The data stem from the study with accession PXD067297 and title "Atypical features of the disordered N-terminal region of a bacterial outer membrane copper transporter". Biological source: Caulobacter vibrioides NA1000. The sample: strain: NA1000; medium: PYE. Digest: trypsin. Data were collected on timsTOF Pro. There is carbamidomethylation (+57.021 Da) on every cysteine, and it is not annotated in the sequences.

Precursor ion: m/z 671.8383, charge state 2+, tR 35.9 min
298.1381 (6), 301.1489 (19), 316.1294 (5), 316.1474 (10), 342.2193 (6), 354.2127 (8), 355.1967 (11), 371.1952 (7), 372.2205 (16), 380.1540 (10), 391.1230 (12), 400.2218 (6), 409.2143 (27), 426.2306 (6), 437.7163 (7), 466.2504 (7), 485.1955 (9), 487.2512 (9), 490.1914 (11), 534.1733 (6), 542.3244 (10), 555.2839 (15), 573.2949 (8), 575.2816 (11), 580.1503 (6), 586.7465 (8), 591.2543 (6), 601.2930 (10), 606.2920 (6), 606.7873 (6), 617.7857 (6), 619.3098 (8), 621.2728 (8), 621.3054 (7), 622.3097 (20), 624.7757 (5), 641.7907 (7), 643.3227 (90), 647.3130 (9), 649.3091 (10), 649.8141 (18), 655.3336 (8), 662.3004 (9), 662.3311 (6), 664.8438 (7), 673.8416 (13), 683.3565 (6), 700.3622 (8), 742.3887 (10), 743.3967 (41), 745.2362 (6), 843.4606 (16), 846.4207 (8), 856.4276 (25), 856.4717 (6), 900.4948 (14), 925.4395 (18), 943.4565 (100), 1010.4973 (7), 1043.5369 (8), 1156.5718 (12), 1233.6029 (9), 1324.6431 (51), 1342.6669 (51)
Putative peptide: VSGGVSNVSFSFR
Match confidence: 99%
Chemical formula: C59H91N17O19
Monoisotopic mass: 1341.6677 Da
Explained intensity: 45%
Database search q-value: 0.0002
Protein: Methionine synthase (CCNA_02221, A0A0H3CA50)
Position in protein: 211-223
Organism: Caulobacter vibrioides
Precursor neutral mass: 1341.662 Da
Peak identities:
301.1489  b4
400.2218  b5
409.2143  y3
487.2512  b6
573.2949  a7
601.2930  b7
622.3097  y12^2
643.3227  y5
700.3622  b8
742.3887  y6
856.4276  y7
925.4395  y8-18
943.4565  y8
1156.5718  y11
1342.6669  precursor